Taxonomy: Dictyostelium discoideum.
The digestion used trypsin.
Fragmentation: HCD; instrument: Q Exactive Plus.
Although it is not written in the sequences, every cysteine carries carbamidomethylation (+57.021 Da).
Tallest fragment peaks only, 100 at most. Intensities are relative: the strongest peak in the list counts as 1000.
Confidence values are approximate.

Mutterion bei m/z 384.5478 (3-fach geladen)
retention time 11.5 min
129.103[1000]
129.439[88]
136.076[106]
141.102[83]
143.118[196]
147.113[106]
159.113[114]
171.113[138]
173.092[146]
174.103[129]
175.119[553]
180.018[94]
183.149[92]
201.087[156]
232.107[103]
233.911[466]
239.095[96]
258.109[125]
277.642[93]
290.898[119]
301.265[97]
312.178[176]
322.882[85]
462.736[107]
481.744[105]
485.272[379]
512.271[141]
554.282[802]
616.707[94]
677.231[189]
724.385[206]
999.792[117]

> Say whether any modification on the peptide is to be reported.
No, none.

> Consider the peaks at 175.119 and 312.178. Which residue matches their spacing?
The separation is 137.059, consistent with histidine (H) at residue mass 137.059.

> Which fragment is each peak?
* 175.119 = y1 +R
* 312.178 = y2 +H
* 554.282 = y5 +GNA
* 277.642 = y5++
* 724.385 = y7 +GL
* 462.736 = y9++ +AE
* 512.271 = y10++ +V
* 485.272 = b5
* 141.102 = b3-H2O++
* 258.109 = int AEG

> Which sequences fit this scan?
KVAEGLGNAHR
Confidence in the match: 99%
Lower-ranked matches: none

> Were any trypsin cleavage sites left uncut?
The number of missed sites is 1: after K1.

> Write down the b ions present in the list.
b5.

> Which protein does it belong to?
LIM domain-containing protein E (limE, O60952), residues 82 to 92.